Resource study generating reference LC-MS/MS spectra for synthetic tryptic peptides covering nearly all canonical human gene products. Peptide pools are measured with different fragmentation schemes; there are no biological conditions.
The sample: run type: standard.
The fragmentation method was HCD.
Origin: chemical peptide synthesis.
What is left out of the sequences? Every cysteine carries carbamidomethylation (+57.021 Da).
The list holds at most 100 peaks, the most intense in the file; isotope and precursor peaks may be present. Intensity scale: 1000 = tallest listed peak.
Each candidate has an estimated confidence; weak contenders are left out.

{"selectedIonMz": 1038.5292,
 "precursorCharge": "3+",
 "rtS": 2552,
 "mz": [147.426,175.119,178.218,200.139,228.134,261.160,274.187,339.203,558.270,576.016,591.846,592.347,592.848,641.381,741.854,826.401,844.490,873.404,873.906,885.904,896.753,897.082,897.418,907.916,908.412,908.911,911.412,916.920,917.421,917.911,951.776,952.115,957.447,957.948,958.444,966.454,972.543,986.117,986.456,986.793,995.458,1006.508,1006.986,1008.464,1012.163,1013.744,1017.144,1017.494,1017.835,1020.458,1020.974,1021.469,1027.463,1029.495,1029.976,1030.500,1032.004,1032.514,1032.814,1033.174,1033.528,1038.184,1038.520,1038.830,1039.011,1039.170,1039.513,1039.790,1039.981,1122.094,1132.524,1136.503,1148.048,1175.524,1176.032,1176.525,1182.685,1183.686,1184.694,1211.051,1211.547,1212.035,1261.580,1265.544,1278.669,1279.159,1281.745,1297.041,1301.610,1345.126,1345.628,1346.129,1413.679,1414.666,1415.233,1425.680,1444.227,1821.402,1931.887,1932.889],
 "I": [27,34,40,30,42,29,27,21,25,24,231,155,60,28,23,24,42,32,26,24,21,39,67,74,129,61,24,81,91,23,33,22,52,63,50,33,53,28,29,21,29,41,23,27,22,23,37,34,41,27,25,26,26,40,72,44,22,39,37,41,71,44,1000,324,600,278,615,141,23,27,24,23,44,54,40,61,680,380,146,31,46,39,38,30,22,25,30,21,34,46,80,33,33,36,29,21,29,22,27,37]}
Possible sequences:
1) NLGCINAQGKEDISMNSVPIQQETLVVR [almost certain, 99%]
Monoisotopic mass: 3112.5645 Da
Precursor error: +0.4 ppm
Explained intensity: 37%
Backbone bonds with an ion: 12 of 27
Measured neutral mass: 3112.566 Da
Residues whose order the peaks leave open: N1-L2, C4-I5, N6-Q8, G9-I13, S14-N16, P19-I20, Q22-V26
Annotated peaks: 1182.685 (y10); 1183.686 (y10 isotope); 591.846 (y10^2+); 592.347 (y10^2+ isotope); 1184.694 (y10 2nd isotope); 908.412 (b17-NH3^2+); 917.421 (b17^2+ isotope); 916.920 (b17^2+); 907.916 (b17-H2O^2+); 957.948 (b18-H2O^2+ isotope); 908.911 (b17-NH3^2+ isotope); 592.848 (y10^2+ 2nd isotope); 972.543 (y8); 957.447 (b18-H2O^2+); 958.444 (b18-H2O^2+ 2nd isotope); 228.134 (b2); 844.490 (y7); 1032.514 (precursor-H2O^3+); 1932.889 (b18 isotope); 175.119 (y1); 1413.679 (b13); 966.454 (b18^2+); 873.404 (b16^2+); 200.139 (a2); 1281.745 (y11); 1415.233 (y25^2+); 641.381 (y11^2+); 1122.094 (y20^2+); 274.187 (y2); 1931.887 (b18); 873.906 (b16^2+ isotope); 558.270 (b5); 1279.159 (y23^2+ isotope); 911.412 (b9-NH3); 741.854 (b14-H2O^2+); 1278.669 (y23^2+); 339.203 (internal PIQ)